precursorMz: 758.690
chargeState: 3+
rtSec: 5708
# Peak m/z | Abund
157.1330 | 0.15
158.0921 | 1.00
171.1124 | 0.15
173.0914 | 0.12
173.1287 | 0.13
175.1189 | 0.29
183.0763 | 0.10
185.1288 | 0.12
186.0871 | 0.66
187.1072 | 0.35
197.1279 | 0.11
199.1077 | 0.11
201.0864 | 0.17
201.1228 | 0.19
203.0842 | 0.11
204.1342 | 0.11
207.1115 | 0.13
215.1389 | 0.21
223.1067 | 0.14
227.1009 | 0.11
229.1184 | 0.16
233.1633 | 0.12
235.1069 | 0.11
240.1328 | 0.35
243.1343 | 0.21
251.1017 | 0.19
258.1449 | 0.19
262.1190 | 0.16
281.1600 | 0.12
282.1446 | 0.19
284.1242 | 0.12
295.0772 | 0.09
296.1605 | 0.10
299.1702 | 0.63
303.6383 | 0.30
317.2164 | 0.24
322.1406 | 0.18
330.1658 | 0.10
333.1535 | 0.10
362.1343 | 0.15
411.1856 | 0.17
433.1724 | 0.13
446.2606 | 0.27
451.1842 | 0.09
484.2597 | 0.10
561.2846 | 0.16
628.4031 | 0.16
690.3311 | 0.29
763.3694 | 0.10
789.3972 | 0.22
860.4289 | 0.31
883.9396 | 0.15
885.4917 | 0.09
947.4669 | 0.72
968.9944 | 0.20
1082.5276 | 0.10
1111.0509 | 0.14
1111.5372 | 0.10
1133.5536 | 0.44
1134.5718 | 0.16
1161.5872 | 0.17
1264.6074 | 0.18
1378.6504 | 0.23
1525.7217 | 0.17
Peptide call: NALESYAFNMK(cm)SAVEDEGLK
Estimated confidence: fair
Peak annotations:
| m/z | ion |
|---|---|
| 317.2164 | y3 |
| 446.2606 | y4 |
| 561.2846 | y5 |
| 690.3311 | y6 |
| 789.3972 | y7 |
| 860.4289 | y8 |
| 947.4669 | y9 |
| 1133.5536 | y10 |
| 1264.6074 | y11 |
| 1378.6504 | y12 |
| 1525.7217 | y13 |
| 763.3694 | y13^2 |
| 186.0871 | b2 |
| 299.1702 | b3 |
| 281.1600 | b3-H2O |
| 282.1446 | b3-NH3 |
| 411.1856 | b4-NH3 |
| 158.0921 | a2 |
| 157.1330 | internal-AL-CO |
| 171.1124 | internal-AV |
| 185.1288 | internal-AL |
| 201.1228 | internal-VE-CO |
| 207.1115 | internal-YA-CO |
| 215.1389 | internal-LE-CO |
| 223.1067 | internal-SY-CO |
| 229.1184 | internal-VE |
| 235.1069 | internal-YA |
| 240.1328 | internal-SAV-H2O |
| 243.1343 | internal-LE |
| 251.1017 | internal-SY |
| 258.1449 | internal-SAV |
| 262.1190 | internal-FN |
| 322.1406 | internal-SYA |
| 330.1658 | internal-LES |
| 333.1535 | internal-AFN |
| 451.1842 | internal-ESYA |

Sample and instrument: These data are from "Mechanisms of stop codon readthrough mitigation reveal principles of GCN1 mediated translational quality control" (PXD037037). The study's record names Caenorhabditis elegans and Homo sapiens. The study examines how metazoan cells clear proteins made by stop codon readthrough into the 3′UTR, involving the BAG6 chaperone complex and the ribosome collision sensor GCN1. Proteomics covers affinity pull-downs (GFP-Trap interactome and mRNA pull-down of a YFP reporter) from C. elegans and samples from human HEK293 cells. The sample was digested using trypsin. Instrument and fragmentation method: Q Exactive HF, HCD.